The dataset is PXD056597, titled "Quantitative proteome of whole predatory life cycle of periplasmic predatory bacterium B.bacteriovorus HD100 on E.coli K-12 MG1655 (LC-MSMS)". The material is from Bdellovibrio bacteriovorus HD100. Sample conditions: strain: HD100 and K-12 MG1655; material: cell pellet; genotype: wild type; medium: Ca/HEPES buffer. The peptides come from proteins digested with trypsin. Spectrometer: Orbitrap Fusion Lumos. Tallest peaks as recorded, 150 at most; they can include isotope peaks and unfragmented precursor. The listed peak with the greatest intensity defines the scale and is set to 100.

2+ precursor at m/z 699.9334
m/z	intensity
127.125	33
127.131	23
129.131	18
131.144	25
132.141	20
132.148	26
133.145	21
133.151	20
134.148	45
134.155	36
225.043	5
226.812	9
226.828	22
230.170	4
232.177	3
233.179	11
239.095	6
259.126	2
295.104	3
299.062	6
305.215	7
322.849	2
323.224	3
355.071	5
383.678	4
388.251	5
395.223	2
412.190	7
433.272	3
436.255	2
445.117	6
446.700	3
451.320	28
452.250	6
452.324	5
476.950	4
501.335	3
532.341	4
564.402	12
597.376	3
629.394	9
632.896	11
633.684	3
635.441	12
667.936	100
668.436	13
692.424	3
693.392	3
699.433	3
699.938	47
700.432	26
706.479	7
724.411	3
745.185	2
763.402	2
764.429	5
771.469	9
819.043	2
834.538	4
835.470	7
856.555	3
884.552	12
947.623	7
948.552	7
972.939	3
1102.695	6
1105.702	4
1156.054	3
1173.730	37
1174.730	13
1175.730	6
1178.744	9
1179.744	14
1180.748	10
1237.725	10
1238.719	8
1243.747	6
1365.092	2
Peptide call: (+304.21)-M(+15.99)LQAAIK(+304.21) (confidence 0.99)
Modifications: a TMTpro tag on the N-terminus, oxidation on M1 and a TMTpro tag on K7 | Molecular formula: C50[13C]14H113N11[15N]4O16S | Precursor error: -2.8 ppm | Share of listed intensity explained: 67% | Precursor neutral mass: 1397.852 Da | Order not shown by the fragments: none
Peak identities: y1+ at 451.320; y2+ at 564.402; y3+ at 635.441; y4+ at 706.479; y5+ at 834.538; y6+ at 947.623; b1+ at 452.250; b3+ at 693.392; b4+ at 764.429; b5+ at 835.470; b6+ at 948.552; b2-CH4SO+ at 501.335; b3-CH4SO+ at 629.394; b4-CH4SO+ at 700.432; b5-CH4SO+ at 771.469; b6-CH4SO+ at 884.552; precursor-CH4SO++ at 667.936; precursor++ at 699.938; tag ion at 305.215; reporter ion at 127.125; reporter ion at 127.131; reporter ion at 129.131; reporter ion at 131.144; reporter ion at 132.141; reporter ion at 132.148; reporter ion at 133.145; reporter ion at 133.151; reporter ion at 134.148; reporter ion at 134.155; y1+ isotope at 452.324; precursor-CH4SO++ isotope at 668.436